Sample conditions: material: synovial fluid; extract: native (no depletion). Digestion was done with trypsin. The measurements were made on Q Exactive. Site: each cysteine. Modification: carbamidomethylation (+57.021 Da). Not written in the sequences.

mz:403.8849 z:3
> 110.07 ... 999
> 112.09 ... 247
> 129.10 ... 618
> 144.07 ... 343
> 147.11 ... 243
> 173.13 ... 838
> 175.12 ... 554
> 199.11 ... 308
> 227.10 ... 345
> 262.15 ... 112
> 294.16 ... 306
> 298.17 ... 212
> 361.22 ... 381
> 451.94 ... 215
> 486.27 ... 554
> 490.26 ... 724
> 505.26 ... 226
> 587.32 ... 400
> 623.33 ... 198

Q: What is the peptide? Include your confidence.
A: SLERHPEVSR 99%

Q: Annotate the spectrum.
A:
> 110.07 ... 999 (imm. H)
> 112.09 ... 247 (imm. R-NH3)
> 129.10 ... 618 (unassigned)
> 144.07 ... 343 (unassigned)
> 147.11 ... 243 (unassigned)
> 173.13 ... 838 (a2)
> 175.12 ... 554 (y1)
> 199.11 ... 308 (PE-CO internal)
> 227.10 ... 345 (PE internal)
> 262.15 ... 112 (y2)
> 294.16 ... 306 (y5(2+))
> 298.17 ... 212 (unassigned)
> 361.22 ... 381 (y3)
> 451.94 ... 215 (unassigned)
> 486.27 ... 554 (b4)
> 490.26 ... 724 (y4)
> 505.26 ... 226 (y8(2+))
> 587.32 ... 400 (y5)
> 623.33 ... 198 (b5)